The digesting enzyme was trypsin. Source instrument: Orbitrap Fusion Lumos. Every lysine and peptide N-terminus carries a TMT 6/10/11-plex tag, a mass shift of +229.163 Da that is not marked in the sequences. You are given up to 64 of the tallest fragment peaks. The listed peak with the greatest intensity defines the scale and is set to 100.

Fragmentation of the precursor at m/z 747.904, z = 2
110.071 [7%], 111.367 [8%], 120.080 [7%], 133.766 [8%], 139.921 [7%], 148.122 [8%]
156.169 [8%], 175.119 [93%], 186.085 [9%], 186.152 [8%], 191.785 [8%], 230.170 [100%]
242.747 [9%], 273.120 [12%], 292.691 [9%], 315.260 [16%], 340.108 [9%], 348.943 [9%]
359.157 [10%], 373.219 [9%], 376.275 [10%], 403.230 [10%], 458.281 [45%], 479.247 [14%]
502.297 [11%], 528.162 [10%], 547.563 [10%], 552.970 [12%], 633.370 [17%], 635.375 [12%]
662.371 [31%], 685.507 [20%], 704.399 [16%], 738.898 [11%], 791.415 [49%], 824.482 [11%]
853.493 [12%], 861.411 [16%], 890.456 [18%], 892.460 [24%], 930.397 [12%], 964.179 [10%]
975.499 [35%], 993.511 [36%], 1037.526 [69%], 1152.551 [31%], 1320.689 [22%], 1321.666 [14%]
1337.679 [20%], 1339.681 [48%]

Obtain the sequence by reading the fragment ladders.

The 2+ precursor ion, m/z 747.904, has neutral mass 1493.793 Da.

We read the y series from the C-terminus, starting from water plus a proton (19.018):
y1 175.119: +156.101 = R
y3 403.230: +228.111 = a mass that would fit D + L/I, or E + V, or M + P
y4 502.297: +99.067 = V
y6 704.399: +202.102 = possibly T + T
y8 890.456: +186.057 = a mass that would fit A + D, or E + G
y9 1037.526: +147.070 = F
y10 1152.551: +115.025 = D
From: last y ion; to: whole peptide (MH+); difference: 342.25 = L/I with the terminal +229.16

b fragments, read from the N-terminus, starting with one proton (1.007):
b2 458.281: +457.274 = a mass that would fit D + L/I, or E + V, or M + P, after taking off the terminal +229.16
b4 662.371: +204.090 = a mass that would fit F + G
b5 791.415: +129.044 = E
b6 892.460: +101.045 = T
b7 993.511: +101.051 = T
b(n) 1320.689: +327.178 = a gap (residues unknown)
Subtracting water and the last b ion from MH+: 156.10 = R

Joining the ladders at b 662.371 and y 890.456: 57.02 = G

So far the sequence reads LDFGETTV<228.111>R, with masses in place of the unread parts. L = Leu or Ile.

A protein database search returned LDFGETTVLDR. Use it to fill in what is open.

Gap 228.111 -> LD (228.111)
Calculated mass 1493.793 Da; observed 1493.793 Da.

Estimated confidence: 0.99
Peak assignments:
mz,ion
230.170,cleaved tag
175.119,y(1)
1037.526,y(9)
791.415,b(5)
458.281,b(2)
993.511,b(7)
975.499,b(7)-H2O
1152.551,y(10)
662.371,b(4)
892.460,b(6)
1320.689,b(10)
890.456,y(8)
704.399,y(6)
315.260,a(1)
273.120,y(2)-NH3
502.297,y(4)
738.898,parent-H2O^2
403.230,y(3)
120.080,imm F